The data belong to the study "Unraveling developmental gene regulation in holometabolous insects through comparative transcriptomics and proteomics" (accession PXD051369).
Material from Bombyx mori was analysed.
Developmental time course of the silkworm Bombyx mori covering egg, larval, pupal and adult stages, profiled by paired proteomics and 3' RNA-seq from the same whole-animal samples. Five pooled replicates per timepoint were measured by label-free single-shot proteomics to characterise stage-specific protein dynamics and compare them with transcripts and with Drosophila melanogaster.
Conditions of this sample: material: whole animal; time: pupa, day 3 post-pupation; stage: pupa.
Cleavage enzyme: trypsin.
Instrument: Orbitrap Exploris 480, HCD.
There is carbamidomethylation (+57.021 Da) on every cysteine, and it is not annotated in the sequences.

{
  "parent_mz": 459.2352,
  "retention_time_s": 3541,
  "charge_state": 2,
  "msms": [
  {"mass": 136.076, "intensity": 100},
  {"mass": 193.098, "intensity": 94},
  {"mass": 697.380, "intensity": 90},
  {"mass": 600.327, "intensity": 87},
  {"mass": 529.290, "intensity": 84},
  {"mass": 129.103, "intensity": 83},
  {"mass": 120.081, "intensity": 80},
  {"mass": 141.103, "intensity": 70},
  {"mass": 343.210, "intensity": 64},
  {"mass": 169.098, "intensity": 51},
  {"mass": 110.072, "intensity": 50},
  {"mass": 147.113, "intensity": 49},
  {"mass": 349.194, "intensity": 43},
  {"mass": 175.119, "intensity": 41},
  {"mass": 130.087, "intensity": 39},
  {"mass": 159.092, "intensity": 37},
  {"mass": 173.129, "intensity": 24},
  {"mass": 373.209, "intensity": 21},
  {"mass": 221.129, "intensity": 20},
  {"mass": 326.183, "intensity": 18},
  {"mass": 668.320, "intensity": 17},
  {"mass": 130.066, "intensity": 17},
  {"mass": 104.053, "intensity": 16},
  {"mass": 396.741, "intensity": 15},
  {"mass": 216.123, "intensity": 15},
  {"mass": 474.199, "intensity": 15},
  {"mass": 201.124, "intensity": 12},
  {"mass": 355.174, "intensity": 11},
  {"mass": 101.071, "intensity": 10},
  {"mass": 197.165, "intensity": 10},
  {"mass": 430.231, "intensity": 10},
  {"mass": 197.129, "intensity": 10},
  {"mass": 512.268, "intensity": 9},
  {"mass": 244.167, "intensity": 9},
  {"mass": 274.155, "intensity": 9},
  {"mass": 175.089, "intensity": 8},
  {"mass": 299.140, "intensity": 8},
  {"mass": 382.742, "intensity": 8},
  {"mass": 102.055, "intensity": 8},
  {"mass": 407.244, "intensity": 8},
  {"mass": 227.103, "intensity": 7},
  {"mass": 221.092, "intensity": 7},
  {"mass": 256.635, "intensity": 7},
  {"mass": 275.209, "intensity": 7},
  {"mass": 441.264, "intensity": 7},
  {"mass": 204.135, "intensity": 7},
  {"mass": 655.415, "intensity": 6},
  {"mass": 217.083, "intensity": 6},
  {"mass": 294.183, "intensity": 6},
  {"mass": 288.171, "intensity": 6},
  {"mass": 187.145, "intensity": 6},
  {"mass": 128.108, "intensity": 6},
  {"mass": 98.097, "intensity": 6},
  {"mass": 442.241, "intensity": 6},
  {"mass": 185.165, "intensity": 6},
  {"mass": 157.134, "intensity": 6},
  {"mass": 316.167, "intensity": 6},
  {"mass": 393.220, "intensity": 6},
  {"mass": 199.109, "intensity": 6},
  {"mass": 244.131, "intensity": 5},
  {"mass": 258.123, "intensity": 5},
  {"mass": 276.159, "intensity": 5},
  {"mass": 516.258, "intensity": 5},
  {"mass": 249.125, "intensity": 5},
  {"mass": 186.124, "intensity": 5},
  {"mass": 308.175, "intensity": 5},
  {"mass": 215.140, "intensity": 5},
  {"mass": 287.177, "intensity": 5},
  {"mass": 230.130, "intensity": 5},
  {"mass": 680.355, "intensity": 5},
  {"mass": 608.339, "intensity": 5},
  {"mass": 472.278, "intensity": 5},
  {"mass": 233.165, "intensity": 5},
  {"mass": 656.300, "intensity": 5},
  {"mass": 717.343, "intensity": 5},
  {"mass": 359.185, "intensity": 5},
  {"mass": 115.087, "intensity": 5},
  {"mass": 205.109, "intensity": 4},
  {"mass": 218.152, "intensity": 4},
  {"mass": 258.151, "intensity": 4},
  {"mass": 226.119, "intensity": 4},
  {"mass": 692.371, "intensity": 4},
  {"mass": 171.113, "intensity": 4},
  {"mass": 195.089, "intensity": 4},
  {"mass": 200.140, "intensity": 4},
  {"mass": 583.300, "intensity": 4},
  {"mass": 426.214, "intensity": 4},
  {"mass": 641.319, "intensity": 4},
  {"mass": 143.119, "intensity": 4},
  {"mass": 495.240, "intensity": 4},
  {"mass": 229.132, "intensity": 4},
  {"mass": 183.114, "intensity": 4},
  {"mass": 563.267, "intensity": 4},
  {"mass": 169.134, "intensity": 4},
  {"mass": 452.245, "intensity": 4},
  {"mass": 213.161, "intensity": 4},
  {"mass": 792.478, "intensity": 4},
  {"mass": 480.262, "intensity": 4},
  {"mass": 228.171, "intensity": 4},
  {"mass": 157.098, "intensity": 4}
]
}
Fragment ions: 175.12 y1 +R | 343.21 y3 +PA | 529.29 y4 +W | 600.33 y5 +A | 697.38 y6 +P | 349.19 y6++ | 221.09 b2 +GY | 229.13 y2-NH3 | 326.18 y3-NH3 | 512.27 y4-NH3 | 256.64 y4-NH3++ | 583.30 y5-NH3 | 680.36 y6-NH3 | 193.10 a2 | 141.10 int PA-CO | 169.10 int PA | 230.13 int AW-CO | 258.12 int AW | 426.21 int AWPA | 136.08 imm. Y | 159.09 imm. W
Plausible peptides:
- GYPAWPAR, probability 0.98
Mods: none; Elemental formula: C44H60N12O10; Mass error: +0.3 ppm; Intensity explained: 50%; Source protein: PWWP domain-containing protein (733136, A0A8R2GB75); Location: 20-27; Measured neutral mass: 916.456 Da